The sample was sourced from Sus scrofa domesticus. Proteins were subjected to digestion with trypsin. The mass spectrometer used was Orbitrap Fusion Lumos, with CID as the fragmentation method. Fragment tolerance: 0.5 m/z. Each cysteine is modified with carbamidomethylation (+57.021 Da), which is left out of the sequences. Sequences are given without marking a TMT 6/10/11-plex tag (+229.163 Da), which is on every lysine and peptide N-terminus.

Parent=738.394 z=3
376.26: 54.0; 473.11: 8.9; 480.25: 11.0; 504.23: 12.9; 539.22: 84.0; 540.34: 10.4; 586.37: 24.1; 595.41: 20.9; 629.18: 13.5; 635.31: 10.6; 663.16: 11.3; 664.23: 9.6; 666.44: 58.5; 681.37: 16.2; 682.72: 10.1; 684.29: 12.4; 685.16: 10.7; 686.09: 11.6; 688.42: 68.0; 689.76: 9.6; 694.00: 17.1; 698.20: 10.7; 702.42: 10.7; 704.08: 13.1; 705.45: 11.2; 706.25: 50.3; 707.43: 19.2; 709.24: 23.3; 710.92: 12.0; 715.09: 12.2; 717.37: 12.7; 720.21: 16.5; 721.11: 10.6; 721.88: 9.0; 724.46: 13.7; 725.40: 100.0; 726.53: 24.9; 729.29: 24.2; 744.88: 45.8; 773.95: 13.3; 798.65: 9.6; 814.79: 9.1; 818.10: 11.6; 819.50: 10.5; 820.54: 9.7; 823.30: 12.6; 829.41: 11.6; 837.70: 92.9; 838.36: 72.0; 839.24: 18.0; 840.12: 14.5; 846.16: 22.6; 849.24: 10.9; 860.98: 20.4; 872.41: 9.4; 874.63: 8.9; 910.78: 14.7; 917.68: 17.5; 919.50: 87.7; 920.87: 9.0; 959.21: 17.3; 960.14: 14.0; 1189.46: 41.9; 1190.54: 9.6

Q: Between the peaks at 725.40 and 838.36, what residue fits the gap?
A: It works out to 112.96, which fits leucine or isoleucine (L/I) (residue mass 113.08).

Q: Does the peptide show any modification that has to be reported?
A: No modification to report.

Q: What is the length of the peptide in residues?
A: Residue count: 14.

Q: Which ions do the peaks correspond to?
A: {"376.26": "y1 +K", "539.22": "y2 +Y", "725.40": "y3 +W", "838.36": "y4 +L", "666.44": "b4", "480.25": "b7++ +PPV", "1189.46": "b9 +TE", "595.41": "b9++", "688.42": "b10++ +W", "744.88": "b11++ +L", "837.70": "b12++ +W", "919.50": "b13++ +Y", "586.37": "b9-H2O++", "540.34": "y2 iso1", "726.53": "y3 iso1", "839.24": "y4 iso1", "1190.54": "b9 iso1"}

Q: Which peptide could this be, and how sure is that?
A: SDSFPPVTEWLWYK
Chance of being right: 99%
Not ruled out: none

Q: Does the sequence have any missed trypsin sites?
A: No, none.

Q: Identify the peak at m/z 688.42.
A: What appears at m/z 688.42 is b10++, namely the first 10 residues (SDSFPPVTEW), charge 2+.